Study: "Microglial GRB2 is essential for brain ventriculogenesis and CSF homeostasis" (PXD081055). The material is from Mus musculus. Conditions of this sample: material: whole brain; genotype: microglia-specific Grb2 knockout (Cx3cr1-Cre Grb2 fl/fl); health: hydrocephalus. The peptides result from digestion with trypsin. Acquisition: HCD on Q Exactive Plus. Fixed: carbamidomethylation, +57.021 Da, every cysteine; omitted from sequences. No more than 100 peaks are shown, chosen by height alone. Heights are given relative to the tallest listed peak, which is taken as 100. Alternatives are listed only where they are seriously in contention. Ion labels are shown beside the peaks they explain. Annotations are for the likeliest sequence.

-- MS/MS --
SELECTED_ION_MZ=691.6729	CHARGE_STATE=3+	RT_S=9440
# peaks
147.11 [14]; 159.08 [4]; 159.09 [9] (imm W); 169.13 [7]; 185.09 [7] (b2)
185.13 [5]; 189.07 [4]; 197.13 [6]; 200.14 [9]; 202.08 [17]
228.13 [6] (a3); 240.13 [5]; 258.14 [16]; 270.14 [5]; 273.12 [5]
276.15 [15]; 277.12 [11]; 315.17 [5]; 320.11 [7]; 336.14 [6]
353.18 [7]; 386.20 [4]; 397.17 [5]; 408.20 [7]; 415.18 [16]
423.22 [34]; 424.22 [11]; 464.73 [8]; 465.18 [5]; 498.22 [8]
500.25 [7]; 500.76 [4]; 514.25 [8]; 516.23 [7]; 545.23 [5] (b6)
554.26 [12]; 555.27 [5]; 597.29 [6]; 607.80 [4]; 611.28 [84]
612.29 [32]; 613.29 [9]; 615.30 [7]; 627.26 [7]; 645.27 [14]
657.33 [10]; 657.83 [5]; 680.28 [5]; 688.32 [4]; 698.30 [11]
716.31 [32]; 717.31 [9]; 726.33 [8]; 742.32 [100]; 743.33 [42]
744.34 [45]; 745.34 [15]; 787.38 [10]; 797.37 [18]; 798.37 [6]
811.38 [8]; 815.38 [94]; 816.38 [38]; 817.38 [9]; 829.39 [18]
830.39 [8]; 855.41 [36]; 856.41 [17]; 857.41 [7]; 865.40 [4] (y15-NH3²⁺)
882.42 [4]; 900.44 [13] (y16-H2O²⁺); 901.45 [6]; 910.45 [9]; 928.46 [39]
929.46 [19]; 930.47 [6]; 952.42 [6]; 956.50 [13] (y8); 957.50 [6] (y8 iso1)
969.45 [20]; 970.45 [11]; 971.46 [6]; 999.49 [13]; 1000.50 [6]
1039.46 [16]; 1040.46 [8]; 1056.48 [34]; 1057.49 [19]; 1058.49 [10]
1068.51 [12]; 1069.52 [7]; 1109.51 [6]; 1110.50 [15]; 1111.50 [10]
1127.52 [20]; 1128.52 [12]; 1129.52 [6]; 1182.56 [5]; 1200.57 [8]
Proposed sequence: [Acetyl]-AAAAM[Oxidation]AVSEAWPELELAER
Match confidence: 0.90
Theoretical neutral mass: 2071.9885 Da
Share of listed intensity explained: 4%
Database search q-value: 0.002
From protein: Leucine-rich repeat-containing protein 47 (Lrrc47, Q505F5)
Residues: 2-20